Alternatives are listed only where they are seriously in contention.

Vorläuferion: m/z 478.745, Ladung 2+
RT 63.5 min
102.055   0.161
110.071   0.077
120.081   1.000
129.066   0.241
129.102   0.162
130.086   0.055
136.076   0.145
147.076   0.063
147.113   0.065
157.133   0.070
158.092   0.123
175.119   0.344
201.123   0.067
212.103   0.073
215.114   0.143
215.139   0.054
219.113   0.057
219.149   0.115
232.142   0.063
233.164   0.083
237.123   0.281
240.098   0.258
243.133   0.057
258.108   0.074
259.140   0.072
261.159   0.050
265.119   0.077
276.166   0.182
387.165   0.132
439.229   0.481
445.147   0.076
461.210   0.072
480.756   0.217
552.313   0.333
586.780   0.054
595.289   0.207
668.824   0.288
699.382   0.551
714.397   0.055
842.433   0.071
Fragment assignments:
* 120.08 = immonium F
* 699.38 = y5
* 439.23 = y3
* 175.12 = y1
* 552.31 = y4
* 237.12 = internal-YT-CO
* 240.10 = b2-H2O
* 276.17 = y2
* 102.06 = a1
* 136.08 = immonium Y
* 387.17 = b3-H2O
* 158.09 = y1-NH3
* 233.16 = internal-FL-CO
* 265.12 = internal-YT
* 258.11 = b2
* 259.14 = y2-NH3
* 261.16 = internal-FL
Candidate peptides:
* EQFLYTR: confident, 99%
PTMs: none | Elemental formula: C44H65N11O13 | Theoretical neutral mass: 955.4763 Da | Matched intensity: 64% | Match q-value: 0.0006 | Measured neutral mass: 955.475 Da | Stretches of unproven order: E1-Q2

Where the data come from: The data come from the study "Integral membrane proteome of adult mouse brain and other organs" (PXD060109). This sample is of Mus musculus origin. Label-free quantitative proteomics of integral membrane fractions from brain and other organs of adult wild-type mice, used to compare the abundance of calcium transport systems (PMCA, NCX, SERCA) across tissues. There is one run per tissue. The sample: genotype: wild type; material: kidney; extract: integral membrane fraction (carbonate-extracted); time: adult. Proteins were proteolysed with trypsin.